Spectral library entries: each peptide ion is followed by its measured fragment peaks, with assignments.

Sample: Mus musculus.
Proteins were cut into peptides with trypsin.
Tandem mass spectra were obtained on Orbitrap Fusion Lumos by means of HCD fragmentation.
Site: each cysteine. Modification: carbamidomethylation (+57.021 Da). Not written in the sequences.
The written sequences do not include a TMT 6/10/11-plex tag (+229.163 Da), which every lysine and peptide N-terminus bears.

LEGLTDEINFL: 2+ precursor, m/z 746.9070
  m_z:109.723 intensity:2
  m_z:109.725 intensity:2
  m_z:118.825 intensity:2
  m_z:120.081 intensity:19 label:immonium F
  m_z:145.678 intensity:2
  m_z:155.393 intensity:2
  m_z:159.091 intensity:3
  m_z:175.086 intensity:2
  m_z:178.305 intensity:4
  m_z:178.311 intensity:6
  m_z:184.418 intensity:2
  m_z:186.357 intensity:2
  m_z:187.018 intensity:2
  m_z:197.128 intensity:6
  m_z:199.071 intensity:3 label:TD-H2O internal
  m_z:217.081 intensity:7 label:TD internal
  m_z:217.097 intensity:4
  m_z:228.134 intensity:5 label:IN internal
  m_z:230.170 intensity:21 label:intact tag
  m_z:234.124 intensity:16 label:NF-CO internal
  m_z:243.239 intensity:2
  m_z:245.077 intensity:13 label:DE internal
  m_z:247.935 intensity:2
  m_z:256.673 intensity:2
  m_z:262.119 intensity:8 label:NF internal
  m_z:279.170 intensity:13 label:y2
  m_z:284.116 intensity:2
  m_z:285.600 intensity:2
  m_z:312.155 intensity:2
  m_z:315.259 intensity:6 label:a1
  m_z:330.181 intensity:3
  m_z:343.254 intensity:16 label:b1
  m_z:346.124 intensity:4 label:TDE internal
  m_z:356.081 intensity:2
  m_z:363.224 intensity:3
  m_z:365.182 intensity:2
  m_z:372.230 intensity:3
  m_z:401.238 intensity:2
  m_z:420.736 intensity:3
  m_z:424.581 intensity:2
  m_z:444.302 intensity:3 label:a2
  m_z:463.270 intensity:2
  m_z:472.296 intensity:21 label:b2
  m_z:511.309 intensity:3 label:b3-H2O
  m_z:529.318 intensity:34 label:b3
  m_z:614.407 intensity:21 label:a4
  m_z:642.402 intensity:39 label:b4
  m_z:664.700 intensity:2
  m_z:699.423 intensity:5
  m_z:725.439 intensity:9 label:b5-H2O
  m_z:743.450 intensity:19 label:b5
  m_z:786.489 intensity:2
  m_z:792.155 intensity:2
  m_z:840.466 intensity:5 label:b6-H2O
  m_z:858.476 intensity:100 label:b6
  m_z:879.875 intensity:2
  m_z:946.414 intensity:2
  m_z:959.524 intensity:26 label:a7
  m_z:969.508 intensity:3 label:b7-H2O
  m_z:987.518 intensity:81 label:b7
  m_z:1072.604 intensity:4 label:a8
  m_z:1100.606 intensity:8 label:b8
  m_z:1214.641 intensity:9 label:b9
  m_z:1421.216 intensity:2
How sure: confident, 99%

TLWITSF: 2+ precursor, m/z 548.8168
  m_z:120.081 intensity:24 label:immonium F
  m_z:136.076 intensity:6
  m_z:159.091 intensity:14 label:immonium W
  m_z:161.092 intensity:7 label:TS-CO internal
  m_z:166.086 intensity:39 label:y1
  m_z:175.035 intensity:5
  m_z:178.307 intensity:35
  m_z:187.087 intensity:5
  m_z:189.087 intensity:10 label:TS internal
  m_z:197.128 intensity:7
  m_z:207.112 intensity:7
  m_z:228.902 intensity:5
  m_z:230.170 intensity:25 label:intact tag
  m_z:235.107 intensity:6 label:y2-H2O
  m_z:253.118 intensity:22 label:y2
  m_z:263.138 intensity:5
  m_z:266.388 intensity:5
  m_z:289.616 intensity:18
  m_z:292.129 intensity:7
  m_z:301.697 intensity:6
  m_z:316.099 intensity:9
  m_z:318.145 intensity:8
  m_z:331.217 intensity:32 label:b1
  m_z:334.110 intensity:7
  m_z:343.253 intensity:6
  m_z:348.029 intensity:5
  m_z:354.137 intensity:25
  m_z:368.134 intensity:9
  m_z:376.275 intensity:18
  m_z:380.649 intensity:6
  m_z:397.348 intensity:6
  m_z:402.645 intensity:10
  m_z:404.774 intensity:5
  m_z:408.154 intensity:13
  m_z:411.158 intensity:18
  m_z:416.306 intensity:10 label:a2
  m_z:425.156 intensity:17
  m_z:434.137 intensity:6
  m_z:444.301 intensity:80 label:b2
  m_z:484.692 intensity:13
  m_z:489.359 intensity:7
  m_z:499.344 intensity:5
  m_z:501.322 intensity:18
  m_z:558.346 intensity:12
  m_z:586.415 intensity:6
  m_z:601.749 intensity:5
  m_z:602.385 intensity:31 label:a3
  m_z:614.407 intensity:19
  m_z:630.380 intensity:100 label:b3
  m_z:649.597 intensity:6
  m_z:660.430 intensity:6
  m_z:671.427 intensity:7
  m_z:677.963 intensity:5
  m_z:691.345 intensity:6
  m_z:701.423 intensity:5
  m_z:702.425 intensity:6
  m_z:715.198 intensity:6
  m_z:715.471 intensity:7 label:a4
  m_z:727.489 intensity:7
  m_z:742.465 intensity:9
  m_z:743.466 intensity:26 label:b4
  m_z:826.503 intensity:10 label:b5-H2O
  m_z:833.132 intensity:5
  m_z:892.069 intensity:6
How sure: confident, 99%

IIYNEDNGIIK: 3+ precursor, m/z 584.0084
  m_z:120.081 intensity:3
  m_z:136.076 intensity:9 label:immonium Y
  m_z:156.076 intensity:4
  m_z:159.092 intensity:7
  m_z:172.071 intensity:5 label:NG internal
  m_z:175.119 intensity:3
  m_z:178.310 intensity:8
  m_z:201.123 intensity:4
  m_z:227.066 intensity:4
  m_z:230.077 intensity:4 label:DN internal
  m_z:230.170 intensity:41 label:intact tag
  m_z:240.134 intensity:4
  m_z:244.092 intensity:7 label:NE internal
  m_z:248.181 intensity:6
  m_z:287.098 intensity:4 label:DNG internal
  m_z:315.259 intensity:15 label:a1
  m_z:343.254 intensity:44 label:b1
  m_z:358.228 intensity:3
  m_z:359.120 intensity:3 label:NED internal
  m_z:365.189 intensity:3
  m_z:369.176 intensity:4
  m_z:376.275 intensity:65 label:y1
  m_z:398.130 intensity:3
  m_z:428.344 intensity:5 label:a2
  m_z:442.321 intensity:5
  m_z:456.338 intensity:61 label:b2
  m_z:471.312 intensity:8
  m_z:489.359 intensity:100 label:y2
  m_z:490.289 intensity:5
  m_z:491.300 intensity:3
  m_z:513.359 intensity:9
  m_z:543.369 intensity:3
  m_z:556.402 intensity:3
  m_z:562.355 intensity:4
  m_z:566.782 intensity:3
  m_z:569.422 intensity:5
  m_z:574.792 intensity:10
  m_z:591.407 intensity:6 label:a3
  m_z:602.444 intensity:8 label:y3
  m_z:603.374 intensity:3
  m_z:619.401 intensity:25 label:b3
  m_z:640.459 intensity:4
  m_z:649.385 intensity:8
  m_z:659.464 intensity:7 label:y4
  m_z:665.373 intensity:3
  m_z:672.385 intensity:3
  m_z:702.327 intensity:6
  m_z:705.449 intensity:3 label:a4
  m_z:707.375 intensity:3
  m_z:709.480 intensity:3
  m_z:722.391 intensity:11
  m_z:725.439 intensity:3
  m_z:733.444 intensity:19 label:b4
  m_z:773.510 intensity:3 label:y5
  m_z:782.402 intensity:8
  m_z:835.492 intensity:3
  m_z:862.485 intensity:9 label:b5
  m_z:977.514 intensity:13 label:b6
  m_z:1091.556 intensity:4 label:b7
  m_z:1092.556 intensity:6 label:b7 13C
  m_z:1131.556 intensity:4 label:b8-NH3
  m_z:1148.576 intensity:10 label:b8
  m_z:1149.579 intensity:10 label:b8 13C
  m_z:1217.640 intensity:3
How sure: confident, 99%

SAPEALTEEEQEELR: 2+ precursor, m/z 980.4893
  m_z:107.565 intensity:7
  m_z:113.072 intensity:7
  m_z:115.148 intensity:6
  m_z:122.936 intensity:9
  m_z:124.266 intensity:7
  m_z:131.430 intensity:7
  m_z:133.464 intensity:7
  m_z:135.724 intensity:7
  m_z:145.120 intensity:7
  m_z:158.092 intensity:11 label:y1-NH3
  m_z:173.149 intensity:11
  m_z:175.119 intensity:23 label:y1
  m_z:175.156 intensity:12
  m_z:178.309 intensity:72
  m_z:182.011 intensity:9
  m_z:186.153 intensity:11
  m_z:197.129 intensity:10
  m_z:199.107 intensity:15
  m_z:217.484 intensity:9
  m_z:227.102 intensity:23
  m_z:230.170 intensity:100 label:intact tag
  m_z:231.097 intensity:11
  m_z:240.097 intensity:16
  m_z:241.081 intensity:14
  m_z:242.696 intensity:10
  m_z:258.108 intensity:19
  m_z:288.203 intensity:42 label:y2
  m_z:289.207 intensity:57 label:a1
  m_z:298.139 intensity:21 label:APE internal
  m_z:317.202 intensity:91 label:b1
  m_z:327.436 intensity:11
  m_z:331.408 intensity:10
  m_z:358.228 intensity:11
  m_z:360.244 intensity:36 label:a2
  m_z:388.239 intensity:48 label:b2
  m_z:414.124 intensity:10
  m_z:431.388 intensity:13
  m_z:481.101 intensity:11
  m_z:506.272 intensity:12
  m_z:510.686 intensity:10
  m_z:586.339 intensity:16 label:a4
  m_z:601.184 intensity:10
  m_z:614.334 intensity:27 label:b4
  m_z:674.346 intensity:11 label:y5
  m_z:685.371 intensity:30 label:b5
  m_z:700.417 intensity:13
  m_z:798.456 intensity:14 label:b6
  m_z:802.360 intensity:10
  m_z:868.008 intensity:10
  m_z:899.499 intensity:16 label:b7
  m_z:952.142 intensity:11
  m_z:1158.592 intensity:16
  m_z:1162.518 intensity:15 label:y9
  m_z:1195.927 intensity:11
  m_z:1276.609 intensity:12
  m_z:1346.642 intensity:16 label:y11
  m_z:1347.650 intensity:24 label:y11 13C
  m_z:1572.733 intensity:17 label:y13
  m_z:1573.736 intensity:44
  m_z:1731.820 intensity:13
  m_z:1802.838 intensity:13
  m_z:1803.854 intensity:21
  m_z:1804.833 intensity:28
  m_z:1822.137 intensity:11
How sure: confident, 99%

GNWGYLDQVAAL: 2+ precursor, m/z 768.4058
  m_z:120.081 intensity:5
  m_z:136.076 intensity:16 label:immonium Y
  m_z:143.081 intensity:3 label:AA internal
  m_z:169.097 intensity:4
  m_z:175.119 intensity:4
  m_z:178.306 intensity:4
  m_z:183.076 intensity:3
  m_z:183.112 intensity:3
  m_z:201.123 intensity:5 label:LD-CO internal
  m_z:203.139 intensity:6 label:y2
  m_z:226.082 intensity:3
  m_z:229.118 intensity:11 label:LD internal
  m_z:230.170 intensity:18 label:intact tag
  m_z:238.118 intensity:3
  m_z:244.093 intensity:13 label:DQ internal
  m_z:249.159 intensity:3
  m_z:256.129 intensity:3
  m_z:287.191 intensity:3 label:b1
  m_z:298.140 intensity:3
  m_z:312.119 intensity:10
  m_z:322.671 intensity:7
  m_z:331.217 intensity:4
  m_z:337.187 intensity:6
  m_z:357.177 intensity:4 label:LDQ internal
  m_z:367.161 intensity:4
  m_z:376.275 intensity:7
  m_z:392.181 intensity:3 label:YLD internal
  m_z:401.234 intensity:15 label:b2
  m_z:404.203 intensity:4
  m_z:459.276 intensity:16
  m_z:505.317 intensity:5
  m_z:515.277 intensity:8
  m_z:559.318 intensity:10 label:a3
  m_z:583.316 intensity:4
  m_z:587.313 intensity:14 label:b3
  m_z:616.344 intensity:5
  m_z:627.307 intensity:4 label:b4-NH3
  m_z:636.358 intensity:4
  m_z:644.334 intensity:84 label:b4
  m_z:657.376 intensity:5
  m_z:703.382 intensity:5
  m_z:744.407 intensity:3
  m_z:745.410 intensity:4
  m_z:772.403 intensity:12
  m_z:779.403 intensity:34 label:a5
  m_z:790.370 intensity:3 label:b5-NH3
  m_z:807.398 intensity:100 label:b5
  m_z:816.456 intensity:3
  m_z:892.487 intensity:6 label:a6
  m_z:901.445 intensity:8
  m_z:902.447 intensity:10
  m_z:920.481 intensity:21 label:b6
  m_z:980.500 intensity:3
  m_z:1002.492 intensity:5
  m_z:1003.496 intensity:7
  m_z:1030.488 intensity:20
  m_z:1031.491 intensity:35
  m_z:1035.508 intensity:53 label:b7
  m_z:1052.532 intensity:8
  m_z:1134.537 intensity:4
  m_z:1135.573 intensity:7 label:y10
  m_z:1161.528 intensity:7
  m_z:1162.531 intensity:13
  m_z:1163.567 intensity:21 label:b8
How sure: confident, 99%

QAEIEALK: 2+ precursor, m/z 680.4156
  m_z:136.076 intensity:5
  m_z:156.077 intensity:4
  m_z:173.149 intensity:7
  m_z:175.119 intensity:6
  m_z:175.156 intensity:5
  m_z:176.159 intensity:7
  m_z:178.305 intensity:6
  m_z:178.311 intensity:5
  m_z:186.153 intensity:4
  m_z:188.159 intensity:8
  m_z:221.095 intensity:42
  m_z:230.161 intensity:4
  m_z:230.170 intensity:100 label:intact tag
  m_z:239.105 intensity:9
  m_z:243.134 intensity:4 label:EI internal
  m_z:247.196 intensity:4
  m_z:248.180 intensity:13
  m_z:287.191 intensity:4
  m_z:293.116 intensity:4
  m_z:301.207 intensity:7
  m_z:310.143 intensity:9
  m_z:315.259 intensity:8
  m_z:330.233 intensity:17 label:a1
  m_z:343.254 intensity:13
  m_z:358.228 intensity:32 label:b1
  m_z:371.176 intensity:10
  m_z:376.275 intensity:39 label:y1
  m_z:400.276 intensity:4
  m_z:401.271 intensity:6 label:a2
  m_z:415.250 intensity:4
  m_z:416.253 intensity:4
  m_z:429.265 intensity:14 label:b2
  m_z:475.298 intensity:5
  m_z:476.290 intensity:9
  m_z:489.360 intensity:16 label:y2
  m_z:530.313 intensity:8 label:a3
  m_z:558.308 intensity:42 label:b3
  m_z:560.364 intensity:4
  m_z:560.396 intensity:20 label:y3
  m_z:565.283 intensity:18
  m_z:575.364 intensity:5
  m_z:594.387 intensity:7
  m_z:602.371 intensity:6
  m_z:643.398 intensity:7 label:a4
  m_z:646.323 intensity:4
  m_z:662.399 intensity:4
  m_z:671.388 intensity:17 label:b4
  m_z:671.902 intensity:9 label:parent-NH3++
  m_z:689.439 intensity:20 label:y4
  m_z:770.461 intensity:4
  m_z:772.441 intensity:7 label:a5
  m_z:800.434 intensity:34 label:b5
  m_z:802.523 intensity:15 label:y5
  m_z:843.478 intensity:5 label:a6
  m_z:871.471 intensity:30 label:b6
  m_z:931.565 intensity:10 label:y6
  m_z:984.556 intensity:24 label:b7
  m_z:1002.607 intensity:17 label:y7
  m_z:1130.673 intensity:9
  m_z:1184.677 intensity:8
  m_z:1187.690 intensity:5
  m_z:1201.698 intensity:38
  m_z:1202.700 intensity:43
  m_z:1204.709 intensity:23
How sure: confident, 99%